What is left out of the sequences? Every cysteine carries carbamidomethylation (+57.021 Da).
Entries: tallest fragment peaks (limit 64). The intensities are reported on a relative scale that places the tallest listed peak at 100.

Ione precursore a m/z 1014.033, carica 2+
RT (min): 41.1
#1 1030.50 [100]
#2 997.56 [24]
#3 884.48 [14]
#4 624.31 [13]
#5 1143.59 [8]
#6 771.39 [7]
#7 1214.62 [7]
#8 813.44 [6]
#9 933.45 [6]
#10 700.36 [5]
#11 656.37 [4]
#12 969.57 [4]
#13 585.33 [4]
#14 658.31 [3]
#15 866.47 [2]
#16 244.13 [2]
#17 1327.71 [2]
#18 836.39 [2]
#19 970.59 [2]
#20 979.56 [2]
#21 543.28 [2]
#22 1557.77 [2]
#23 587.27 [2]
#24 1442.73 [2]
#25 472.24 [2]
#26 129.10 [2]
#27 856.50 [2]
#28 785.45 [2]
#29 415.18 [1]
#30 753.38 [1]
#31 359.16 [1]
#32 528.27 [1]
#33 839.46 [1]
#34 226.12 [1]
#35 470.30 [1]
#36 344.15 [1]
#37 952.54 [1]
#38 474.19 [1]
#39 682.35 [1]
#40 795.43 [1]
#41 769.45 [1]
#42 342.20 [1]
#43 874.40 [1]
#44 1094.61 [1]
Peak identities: y6 at 624.31 | y8 +PD at 836.39 | y9 +P at 933.45 | y10 +P at 1030.50 | y11 +I at 1143.59 | y12 +A at 1214.62 | y13 +L at 1327.71 | y14 +D at 1442.73 | y15 +D at 1557.77 | b3 +LLD at 342.20 | b4 +K at 470.30 | b5 +D at 585.33 | b6 +D at 700.36 | b7 +L at 813.44 | b8 +A at 884.48 | b9 +I at 997.56 | b10 +P at 1094.61 | b6-H2O at 682.35 | b7-H2O at 795.43 | b8-H2O at 866.47 | b9-H2O at 979.56 | a7 at 785.45 | a9 at 969.57 | internal DK at 244.13 | internal DDL at 344.15 | internal DKD at 359.16 | internal DDLA at 415.18 | internal LDKD at 472.24 | internal DKDD at 474.19
Call: LLDKDDLAIPPPDYGAASR
Posterior probability: 99%
Mods: none | Calculated mass: 2026.0371 Da | Matched intensity: 87% | Source protein: BAR/IMD domain-containing adapter protein 2 (BAIAP2, Q9UQB8) | Residues: 458-476 | Observed mass: 2026.051 Da | Stretches of unproven order: L1-D3, P12-D13, Y14-R19

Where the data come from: Species: Homo sapiens. The fragmentation method was HCD.